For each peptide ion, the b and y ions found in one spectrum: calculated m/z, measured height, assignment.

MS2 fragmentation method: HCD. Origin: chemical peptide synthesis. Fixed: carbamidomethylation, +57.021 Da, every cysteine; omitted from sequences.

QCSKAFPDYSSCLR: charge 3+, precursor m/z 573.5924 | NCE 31
175.119=12.98 "y1"
268.136=3.00 "y4 2+"
288.203=8.94 "y2"
289.096=4.98 "b2"
311.652=2.17 "y5 2+"
361.668=1.21 "b6 2+"
393.184=2.85 "y6 2+"
448.234=12.56 "y3"
467.708=2.94 "b8 2+"
499.224=49.10 "y8 2+"
535.266=57.37 "y4"
549.240=0.85 "b9 2+"
572.758=4.68 "y9 2+"
575.261=1.42 "b5"
622.298=100.00 "y5"
672.324=2.20 "y11 2+"
715.840=4.57 "y12 2+"
722.329=8.14 "b6"
785.361=57.57 "y6"
795.856=4.30 "y13 2+"
900.388=43.65 "y7"
934.409=2.44 "b8"
997.441=35.96 "y8"
1144.509=3.57 "y9"
1215.546=2.64 "y10"

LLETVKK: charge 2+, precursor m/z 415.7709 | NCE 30
147.113=57.13 "y1"
227.175=29.61 "b2"
275.208=20.95 "y2"
356.218=1.93 "b3"
359.229=11.03 "y6 2+"
374.276=5.58 "y3"
475.324=20.95 "y4"
604.366=100.00 "y5"
717.451=53.61 "y6"

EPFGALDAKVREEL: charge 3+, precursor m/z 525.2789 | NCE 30
132.102=11.65 "y1"
387.229=4.11 "y6 2+"
422.748=24.62 "y7 2+"
480.261=12.94 "y8 2+"
536.803=29.61 "y9 2+"
546.288=3.92 "y4"
572.322=18.71 "y10 2+"
600.833=100.00 "y11 2+"
645.357=10.97 "y5"
674.367=76.07 "y12 2+"
722.893=3.29 "y13 2+"
773.452=6.76 "y6"
844.489=6.58 "y7"
959.516=9.34 "y8"

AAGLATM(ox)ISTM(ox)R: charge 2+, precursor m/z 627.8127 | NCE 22
143.081=6.02 "b2"
175.119=6.01 "y1"
200.103=21.15 "b3"
313.187=46.12 "b4"
322.154=6.09 "y2"
384.224=34.86 "b5"
385.680=1.77 "y6 2+"
423.202=18.86 "y3"
436.204=8.07 "y7 2+"
471.723=13.06 "y8 2+"
485.272=7.20 "b6"
510.234=50.44 "y4"
528.265=12.77 "y9 2+"
556.776=43.70 "y10 2+"
592.294=8.61 "y11 2+"
623.318=33.18 "y5"
632.307=13.60 "b7"
745.391=18.64 "b8"
770.354=30.79 "y6"
832.423=7.31 "b9"
871.401=84.52 "y7"
933.471=1.02 "b10"
942.438=100.00 "y8"
1055.522=2.75 "y9"
1080.506=1.27 "b11"
1112.544=9.30 "y10"

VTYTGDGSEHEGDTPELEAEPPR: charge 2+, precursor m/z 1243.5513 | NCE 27
175.119=8.40 "y1"
201.123=1.27 "b2"
272.172=53.37 "y2"
369.224=100.00 "y3"
465.234=1.80 "b4"
498.267=7.77 "y4"
569.304=18.29 "y5"
637.283=6.20 "b6"
698.347=9.95 "y6"
781.336=2.30 "b8"
788.866=6.60 "y14 2+"
811.431=8.78 "y7"
896.903=2.55 "y16 2+"
910.379=4.95 "b9"
925.414=40.45 "y17 2+"
982.927=3.18 "y18 2+"
1011.438=12.27 "y19 2+"
1037.526=30.13 "y9"
1047.438=14.89 "b10"
1061.962=13.18 "y20 2+"
1138.574=31.10 "y10"
1143.493=22.20 "y21 2+"
1176.480=19.98 "b11"
1194.017=4.27 "y22 2+"
1233.502=2.97 "b12"
1253.601=5.47 "y11"
1310.622=26.88 "y12"
1348.529=22.23 "b13"
1439.665=13.04 "y13"
1449.576=7.59 "b14"
1576.724=10.98 "y14"
1675.672=2.46 "b16"
1705.766=2.06 "y15"
1849.820=3.15 "y17"

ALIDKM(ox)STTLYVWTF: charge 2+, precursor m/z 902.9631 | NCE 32
166.086=28.52 "y1"
185.128=40.28 "b2"
267.134=100.00 "y2"
298.213=10.19 "b3"
413.239=12.14 "b4"
438.728=1.39 "b8 2+"
453.213=38.35 "y3"
489.252=19.70 "b9 2+"
541.334=13.75 "b5"
545.794=30.32 "b10 2+"
552.282=1.89 "y4"
627.326=25.17 "b11 2+"
676.860=4.87 "b12 2+"
688.370=23.66 "b6"
769.900=22.74 "b13 2+"
775.402=19.07 "b7"
820.424=2.43 "b14 2+"
876.450=17.87 "b8"
977.497=42.77 "b9"
1090.581=97.41 "b10"
1253.645=50.98 "b11"
1352.713=51.66 "b12"

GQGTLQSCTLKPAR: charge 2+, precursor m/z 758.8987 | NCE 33
175.119=13.77 "y1"
186.087=22.39 "b2"
243.109=7.75 "b3"
246.156=2.01 "y2"
343.209=100.00 "y3"
344.156=8.79 "b4"
457.241=6.93 "b5"
466.753=1.82 "y8 2+"
471.304=27.05 "y4"
530.782=8.70 "y9 2+"
584.388=9.75 "y5"
585.299=1.61 "b6"
587.324=11.00 "y10 2+"
637.848=7.59 "y11 2+"
666.359=26.61 "y12 2+"
672.331=1.34 "b7"
685.436=14.84 "y6"
730.388=2.68 "y13 2+"
832.362=1.25 "b8"
845.466=28.39 "y7"
932.498=80.81 "y8"
1046.494=1.78 "b10"
1060.557=61.91 "y9"
1173.641=28.34 "y10"
1274.688=6.57 "y11"
1331.710=26.46 "y12"

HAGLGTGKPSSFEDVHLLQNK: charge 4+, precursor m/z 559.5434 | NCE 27
131.081=2.97 "y2 2+"
147.113=14.72 "y1"
209.103=21.85 "b2"
261.156=6.56 "y2"
266.125=3.25 "b3"
361.701=7.83 "b8 2+"
376.724=26.51 "y6 2+"
379.209=7.64 "b4"
389.214=5.49 "y3"
410.227=6.11 "b9 2+"
426.259=89.70 "y7 2+"
436.230=8.53 "b5"
483.772=3.40 "y8 2+"
497.259=3.26 "b11 2+"
502.298=17.32 "y4"
505.260=54.30 "y13 3+"
537.278=20.29 "b6"
540.930=27.00 "b16 3+"
548.293=4.79 "y9 2+"
570.793=5.74 "b12 2+"
578.625=10.66 "b17 3+"
594.299=31.13 "b7"
615.382=24.13 "y5"
619.655=5.15 "y17 3+"
621.828=4.07 "y10 2+"
657.350=4.64 "y18 3+"
659.006=9.45 "b19 3+"
665.344=12.00 "y11 2+"
676.357=31.71 "y19 3+"
692.828=70.70 "b14 2+"
697.020=8.02 "b20 3+"
700.036=17.99 "y20 3+"
708.859=15.56 "y12 2+"
722.394=23.61 "b8"
742.362=15.00 "b15 2+"
752.441=8.86 "y6"
757.386=100.00 "y13 2+"

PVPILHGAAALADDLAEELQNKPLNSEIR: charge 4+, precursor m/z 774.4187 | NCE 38
175.119=10.20 "y1"
197.128=39.87 "b2"
288.203=21.01 "y2"
294.181=2.56 "b3"
357.719=1.24 "b7 2+"
366.206=6.93 "y6 2+"
393.237=3.68 "b8 2+"
407.265=1.55 "b4"
414.732=2.16 "y7 2+"
417.246=2.40 "y3"
428.756=4.53 "b9 2+"
464.274=4.59 "b10 2+"
478.780=3.15 "y8 2+"
504.278=6.87 "y4"
520.349=1.99 "b5"
535.801=2.53 "y9 2+"
599.831=2.77 "y10 2+"
618.321=10.17 "y5"
656.373=7.28 "y11 2+"
671.362=4.84 "b14 2+"
714.430=1.57 "b7"
720.894=5.54 "y12 2+"
731.405=34.94 "y6"
785.415=6.68 "y13 2+"
794.415=2.66 "y22 3+"
813.422=1.70 "y23 3+"
820.934=12.12 "y14 2+"
828.457=100.00 "y7"
856.504=4.74 "b9"
859.109=3.74 "y24 3+"
877.476=4.57 "y15 2+"
927.541=10.79 "b10"
934.989=3.52 "y16 2+"
956.552=16.30 "y8"
966.849=2.23 "y27 3+"
992.503=6.54 "y17 2+"
1028.021=5.69 "y18 2+"
1040.625=2.16 "b11"
1070.595=21.29 "y9"
1084.563=2.97 "y19 2+"
1120.082=2.61 "y20 2+"
1155.600=3.02 "y21 2+"
1182.632=3.38 "b23 2+"
1198.654=17.00 "y10"
1219.630=5.35 "y23 2+"
1288.159=2.19 "y24 2+"
1311.738=9.85 "y11"
1341.716=2.20 "b14"
1440.781=4.87 "y12"
1569.823=5.99 "y13"
1640.860=3.95 "y14"

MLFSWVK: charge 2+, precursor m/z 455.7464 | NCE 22
147.113=2.50 "y1"
245.132=34.25 "b2"
246.181=1.62 "y2"
333.684=1.68 "y5 2+"
390.226=2.74 "y6 2+"
392.200=1.84 "b3"
432.261=2.84 "y3"
479.232=0.32 "b4"
519.293=10.06 "y4"
665.312=0.30 "b5"
666.361=100.00 "y5"
764.380=0.27 "b6"
779.445=29.10 "y6"

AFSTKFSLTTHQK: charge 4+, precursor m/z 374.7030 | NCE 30
147.113=100.00 "y1"
219.113=46.80 "b2"
275.171=13.01 "y2"
397.556=4.98 "y10 3+"
407.725=6.71 "y7 2+"
412.230=27.25 "y3"
481.259=4.67 "y8 2+"
513.278=24.60 "y4"
545.306=5.42 "y9 2+"
614.326=40.72 "y5"
639.346=5.55 "y11 2+"
727.410=9.20 "y6"
814.442=16.27 "y7"
961.510=11.80 "y8"

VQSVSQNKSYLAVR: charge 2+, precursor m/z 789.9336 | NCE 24
175.119=17.99 "y1"
228.134=37.72 "b2"
315.166=15.27 "b3"
458.309=13.92 "y4"
632.854=12.84 "y11 2+"
676.370=100.00 "y12 2+"
708.404=36.06 "y6"
740.399=42.04 "y13 2+"
836.499=16.58 "y7"
950.542=13.10 "y8"
1078.600=10.99 "y9"
1165.632=56.54 "y10"
1351.733=31.37 "y12"
1404.748=15.47 "b13"

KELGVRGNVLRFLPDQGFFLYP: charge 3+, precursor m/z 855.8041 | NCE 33
116.071=100.00 "y1"
279.134=50.00 "y2"
611.873=6.22 "b11 2+"
685.407=3.20 "b12 2+"
741.949=10.75 "b13 2+"
847.989=89.75 "b15 2+"
856.464=18.51 "y14 2+"
912.018=4.46 "b16 2+"
940.529=72.95 "b17 2+"
1014.063=66.02 "b18 2+"
1087.597=82.96 "b19 2+"
1144.139=66.06 "b20 2+"
1225.671=18.09 "b21 2+"